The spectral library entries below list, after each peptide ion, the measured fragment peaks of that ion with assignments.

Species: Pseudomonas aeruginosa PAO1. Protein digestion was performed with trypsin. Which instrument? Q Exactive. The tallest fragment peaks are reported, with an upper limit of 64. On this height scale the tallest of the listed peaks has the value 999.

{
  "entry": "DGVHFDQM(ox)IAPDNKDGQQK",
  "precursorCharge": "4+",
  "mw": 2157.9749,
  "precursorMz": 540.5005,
  "Mz": [173.055,175.086,175.119,185.091,191.117,199.180,213.087,226.118,233.132,240.134,242.150,257.162,258.144,327.130,344.654,352.191,357.183,382.149,400.169,400.697,409.176,409.213,410.178,419.179,419.687,432.221,455.225,456.172,460.252,466.722,473.687,475.719,484.239,487.283,506.740,507.240,515.251,520.253,542.252,550.769,556.250,570.259,575.275,576.286,578.279,588.308,648.320,653.266,671.277,688.301,703.371,747.397,767.440,771.335,781.335,799.334,817.422,851.328,915.411,932.435,933.453,946.374,948.361,1029.494],
  "I": [40,43,110,52,107,114,188,53,99,47,54,44,122,112,54,50,56,44,171,46,72,176,128,125,48,42,42,41,207,133,212,45,53,41,122,130,999,40,54,238,130,41,449,56,39,138,105,43,236,98,98,138,108,48,40,411,208,108,41,189,48,218,43,203],
  "label": ["b2","","","internal PD-CO","","","internal PD","","","","","y2-H2O","y2-NH3","internal PDN","","y6++","","","b7++","y7-NH3++","b4","y7++","","","","","internal PDNK","","y4","y8++","b8++","","","","y9-NH3++","y9-NH3++ iso1","y9++","","y10-NH3++","y10++","b5","","y5","","","","","b6-H2O","b6","","y6","","","a7","b7-H2O","b7","y7","","y8-NH3","y8","","b8","","y9"]
}
Probability correct: 99%